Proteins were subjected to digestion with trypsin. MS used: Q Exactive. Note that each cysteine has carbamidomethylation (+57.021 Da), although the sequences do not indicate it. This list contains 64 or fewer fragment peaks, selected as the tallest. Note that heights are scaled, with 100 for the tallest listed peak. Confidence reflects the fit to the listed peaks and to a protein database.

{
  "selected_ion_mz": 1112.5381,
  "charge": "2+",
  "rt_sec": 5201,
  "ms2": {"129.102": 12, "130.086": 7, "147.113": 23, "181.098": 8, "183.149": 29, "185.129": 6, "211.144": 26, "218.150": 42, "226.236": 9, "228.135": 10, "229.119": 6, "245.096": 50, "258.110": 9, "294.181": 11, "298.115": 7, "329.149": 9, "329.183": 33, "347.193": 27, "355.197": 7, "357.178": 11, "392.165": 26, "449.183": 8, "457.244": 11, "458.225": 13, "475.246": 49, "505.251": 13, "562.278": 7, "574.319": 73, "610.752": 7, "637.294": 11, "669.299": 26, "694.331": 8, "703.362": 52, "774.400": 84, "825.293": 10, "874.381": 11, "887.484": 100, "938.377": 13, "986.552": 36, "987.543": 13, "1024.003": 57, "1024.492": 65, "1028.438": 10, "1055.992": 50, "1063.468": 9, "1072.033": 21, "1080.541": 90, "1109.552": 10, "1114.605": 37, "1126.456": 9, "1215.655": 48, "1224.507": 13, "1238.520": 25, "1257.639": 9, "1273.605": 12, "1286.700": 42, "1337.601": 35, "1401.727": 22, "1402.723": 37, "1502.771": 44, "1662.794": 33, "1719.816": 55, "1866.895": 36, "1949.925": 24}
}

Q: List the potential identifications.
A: LPM(+15.99)FGCTDATQVLAEVQEAK [near certain, 99%]

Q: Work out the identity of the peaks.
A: {"887.484": "y8", "1080.541": "p-CH4SO 2+", "774.400": "y7", "574.319": "y5", "1719.816": "y16", "703.362": "y6", "1055.992": "y19 2+", "245.096": "int(PM(+15.99))", "475.246": "y4", "1215.655": "y11", "1502.771": "y14", "218.150": "y2", "1286.700": "y12", "1402.723": "y13 isotope", "1114.605": "y10", "986.552": "y9", "1866.895": "y17", "1337.601": "b12", "1662.794": "y15", "329.183": "y3-H2O", "183.149": "a2", "347.193": "y3", "392.165": "int(PM(+15.99)F)", "211.144": "b2", "1238.520": "b11", "1949.925": "y18-CH4SO", "147.113": "y1", "1401.727": "y13", "938.377": "b8", "458.225": "y4-NH3", "505.251": "b4", "129.102": "y1-H2O", "357.178": "int(EVQ)", "874.381": "b8-CH4SO", "457.244": "y4-H2O", "294.181": "b3-CH4SO", "228.135": "int(QV)", "258.110": "int(QE)", "329.149": "int(QEA)", "449.183": "int(PM(+15.99)FG)", "130.086": "y1-NH3", "185.129": "int(LA)", "229.119": "int(EV)"}

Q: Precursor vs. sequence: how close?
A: Error in ppm: +2.9 (calculated m/z 1112.5349).

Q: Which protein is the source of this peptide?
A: Ribulose bisphosphate carboxylase small subunit, chloroplastic 1 (RBCS1, P08706), residues 130 to 149; number of other genes with the same peptide: 3.

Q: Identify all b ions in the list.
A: b2, b4, b8, b11 and b12.